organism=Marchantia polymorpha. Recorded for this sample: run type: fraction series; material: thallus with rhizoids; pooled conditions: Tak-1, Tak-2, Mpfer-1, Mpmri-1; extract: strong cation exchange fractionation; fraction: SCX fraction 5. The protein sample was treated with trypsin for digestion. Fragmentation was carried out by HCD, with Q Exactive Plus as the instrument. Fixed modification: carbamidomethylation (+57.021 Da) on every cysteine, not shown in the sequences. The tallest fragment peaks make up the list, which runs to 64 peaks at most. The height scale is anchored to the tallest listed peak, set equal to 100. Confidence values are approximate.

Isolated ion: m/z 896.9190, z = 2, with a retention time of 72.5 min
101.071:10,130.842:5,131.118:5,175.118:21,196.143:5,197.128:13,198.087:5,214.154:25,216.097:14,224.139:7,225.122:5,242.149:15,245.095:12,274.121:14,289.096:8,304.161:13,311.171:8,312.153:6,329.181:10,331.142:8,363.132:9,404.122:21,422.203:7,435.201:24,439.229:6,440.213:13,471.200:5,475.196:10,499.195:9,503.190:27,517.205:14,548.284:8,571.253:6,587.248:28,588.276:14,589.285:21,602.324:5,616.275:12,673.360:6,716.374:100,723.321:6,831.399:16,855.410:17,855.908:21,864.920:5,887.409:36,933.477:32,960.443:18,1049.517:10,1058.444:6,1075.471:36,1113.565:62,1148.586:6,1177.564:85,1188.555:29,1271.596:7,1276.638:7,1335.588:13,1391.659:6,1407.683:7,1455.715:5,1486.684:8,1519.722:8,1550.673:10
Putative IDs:
- ICGADVPM(ox)PYAANLER - 99%
PTMs: oxidation on M8; Chemical formula: C76H121N21O25S2; Precursor mass error: -2.8 ppm; Matched intensity: 38%; Precursor neutral mass: 1791.823 Da
What each peak is: y1 (175.118), b2 (274.121), internal-CGA (289.096), y2 (304.161), internal-DVP (312.153), b3 (331.142), internal-CGAD (404.122), b5-H2O (499.195), b5 (517.205), a6 (588.276), y10++ (589.285), y5 (602.324), b6 (616.275), y6 (673.360), parent-CH4SO++ (864.920), y8 (933.477), y10-CH4SO (1113.565), y10 (1177.564), y11 (1276.638), y12 (1391.659), y14-CH4SO (1455.715), y14 (1519.722)
Likely also present: QLSQM(ox)LDEDPALMER, charge 2, m/z 896.42; its peaks: b2 (242.149), b3 (329.181), y3 (435.201), y4 (548.284), y6 (716.374), y7 (831.399), y8 (960.443), y9 (1075.471), y10 (1188.555), y11 (1335.588), y13 (1550.673)